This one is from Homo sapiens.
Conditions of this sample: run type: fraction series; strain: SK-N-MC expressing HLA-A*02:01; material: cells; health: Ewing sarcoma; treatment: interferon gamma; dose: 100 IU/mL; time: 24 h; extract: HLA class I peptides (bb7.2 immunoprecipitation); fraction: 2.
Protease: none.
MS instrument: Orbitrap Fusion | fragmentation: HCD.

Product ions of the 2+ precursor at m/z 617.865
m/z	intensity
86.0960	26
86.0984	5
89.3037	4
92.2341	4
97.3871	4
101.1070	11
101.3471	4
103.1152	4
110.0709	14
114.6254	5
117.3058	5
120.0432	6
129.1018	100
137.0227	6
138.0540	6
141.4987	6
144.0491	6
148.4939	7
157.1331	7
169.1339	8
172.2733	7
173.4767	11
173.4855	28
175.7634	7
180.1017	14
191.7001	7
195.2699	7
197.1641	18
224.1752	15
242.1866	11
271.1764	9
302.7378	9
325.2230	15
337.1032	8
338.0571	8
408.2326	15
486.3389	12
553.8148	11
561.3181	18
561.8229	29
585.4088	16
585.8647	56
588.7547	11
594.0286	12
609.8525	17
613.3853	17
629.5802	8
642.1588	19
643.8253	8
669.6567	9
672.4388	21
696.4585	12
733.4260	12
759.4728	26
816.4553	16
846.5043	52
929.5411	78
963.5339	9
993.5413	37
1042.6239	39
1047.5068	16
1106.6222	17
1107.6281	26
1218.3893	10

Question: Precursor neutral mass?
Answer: Applying (m/z − 1.00728) × 2 yields 1233.715 Da.

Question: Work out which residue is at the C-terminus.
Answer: Leucine or isoleucine, i.e. L/I.

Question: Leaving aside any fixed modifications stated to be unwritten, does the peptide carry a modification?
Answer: Yes. Present: oxidation on M3.

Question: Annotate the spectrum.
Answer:
486.3389: y4
585.4088: y5 +V
672.4388: y6 +S
759.4728: y7 +S
846.5043: y8 +S
993.5413: y9 +M[+15.9949]
1106.6222: y10 +L
553.8148: y10^2
242.1866: b2 +KL
271.1764: y2-17
929.5411: y9-64
1042.6239: y10-64
224.1752: b2-18
325.2230: b3-64
101.1070: a1
585.8647: precursor-64^2
86.0960: L/I immonium

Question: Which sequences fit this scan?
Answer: KLM[+15.9949]SSSVVVRL
Match confidence: near certain

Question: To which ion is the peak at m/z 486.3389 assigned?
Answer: Peak at m/z 486.3389, assigned y4: the last 4 residues (VVRL), charge 1+.

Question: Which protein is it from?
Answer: Bridge-like lipid transfer protein family member 3B (BLTP3B, A0JNW5), residues 452 to 462.